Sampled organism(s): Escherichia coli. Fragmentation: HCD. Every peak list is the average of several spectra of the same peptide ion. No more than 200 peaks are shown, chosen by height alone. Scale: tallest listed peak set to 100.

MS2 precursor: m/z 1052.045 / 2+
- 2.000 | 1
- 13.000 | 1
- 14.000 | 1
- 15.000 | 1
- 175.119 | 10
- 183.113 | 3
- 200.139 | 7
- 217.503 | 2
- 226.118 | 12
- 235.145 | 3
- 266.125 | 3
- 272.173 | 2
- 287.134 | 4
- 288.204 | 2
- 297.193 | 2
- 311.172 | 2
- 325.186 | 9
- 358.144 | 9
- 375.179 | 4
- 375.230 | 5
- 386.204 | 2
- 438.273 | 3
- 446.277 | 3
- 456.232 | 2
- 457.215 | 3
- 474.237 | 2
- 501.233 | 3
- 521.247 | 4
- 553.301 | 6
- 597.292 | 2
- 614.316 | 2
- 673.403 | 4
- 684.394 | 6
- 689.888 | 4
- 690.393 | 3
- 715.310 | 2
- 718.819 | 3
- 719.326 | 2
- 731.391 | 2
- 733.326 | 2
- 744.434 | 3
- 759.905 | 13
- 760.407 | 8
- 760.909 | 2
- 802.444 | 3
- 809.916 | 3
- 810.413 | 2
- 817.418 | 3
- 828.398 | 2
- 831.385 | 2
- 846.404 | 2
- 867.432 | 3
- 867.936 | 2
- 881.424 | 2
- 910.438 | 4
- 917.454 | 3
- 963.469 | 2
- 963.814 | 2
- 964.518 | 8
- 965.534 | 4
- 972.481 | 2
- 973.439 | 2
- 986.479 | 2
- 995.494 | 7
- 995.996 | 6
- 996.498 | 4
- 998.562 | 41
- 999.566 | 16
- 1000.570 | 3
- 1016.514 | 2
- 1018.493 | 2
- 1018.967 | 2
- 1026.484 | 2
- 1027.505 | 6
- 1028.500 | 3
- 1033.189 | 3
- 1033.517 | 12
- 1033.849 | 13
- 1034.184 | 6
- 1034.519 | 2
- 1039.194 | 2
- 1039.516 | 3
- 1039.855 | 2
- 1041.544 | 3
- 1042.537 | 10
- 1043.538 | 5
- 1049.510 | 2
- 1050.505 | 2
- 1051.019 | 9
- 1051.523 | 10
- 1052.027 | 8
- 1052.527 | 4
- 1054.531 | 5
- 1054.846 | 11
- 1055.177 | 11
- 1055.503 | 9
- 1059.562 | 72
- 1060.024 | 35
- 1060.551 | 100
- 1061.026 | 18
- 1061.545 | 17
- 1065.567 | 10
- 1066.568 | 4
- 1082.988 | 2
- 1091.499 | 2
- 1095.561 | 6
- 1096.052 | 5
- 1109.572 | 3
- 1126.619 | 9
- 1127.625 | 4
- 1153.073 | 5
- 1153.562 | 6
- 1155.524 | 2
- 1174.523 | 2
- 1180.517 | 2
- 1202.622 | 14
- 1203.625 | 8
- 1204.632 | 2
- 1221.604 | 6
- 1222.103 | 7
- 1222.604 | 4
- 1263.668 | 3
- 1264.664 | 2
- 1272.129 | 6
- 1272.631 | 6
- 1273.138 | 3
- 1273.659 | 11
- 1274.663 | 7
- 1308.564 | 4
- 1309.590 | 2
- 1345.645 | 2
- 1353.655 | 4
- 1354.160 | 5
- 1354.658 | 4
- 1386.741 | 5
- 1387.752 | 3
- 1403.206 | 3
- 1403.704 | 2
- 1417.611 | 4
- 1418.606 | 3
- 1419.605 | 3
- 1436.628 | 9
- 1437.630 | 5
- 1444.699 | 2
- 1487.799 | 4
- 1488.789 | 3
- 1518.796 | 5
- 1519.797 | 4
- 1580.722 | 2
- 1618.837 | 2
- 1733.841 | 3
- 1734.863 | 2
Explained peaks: 175.119 y1, 288.204 y2, 375.230 y3, 446.277 y4, 673.403 y6, 802.444 y7, 998.562 y9, 1126.619 y10, 1263.668 y11, 731.391 y13^2, 1518.796 y14, 759.905 y14^2, 817.418 y15^2, 910.438 y17^2, 995.494 y19^2, 1109.572 y10-17, 986.479 y19-18^2, 760.407 y14^2+i, 760.909 y14^2+2i, 995.996 y19^2+i, 996.498 y19^2+2i, 999.566 y9+i, 1000.570 y9+2i, 1127.625 y10+i, 1264.664 y11+i, 1519.797 y14+i
Suggested sequence: IGLGEDGPTHQPVEQVASLR
ID confidence: firm
Modifications: none | Chemical formula: C90H147N27O31 | Bond coverage: 14 of 19 | Stretches of unproven order: G2-L3, G4-E5, P8-T9, P12-V13, Q15-V16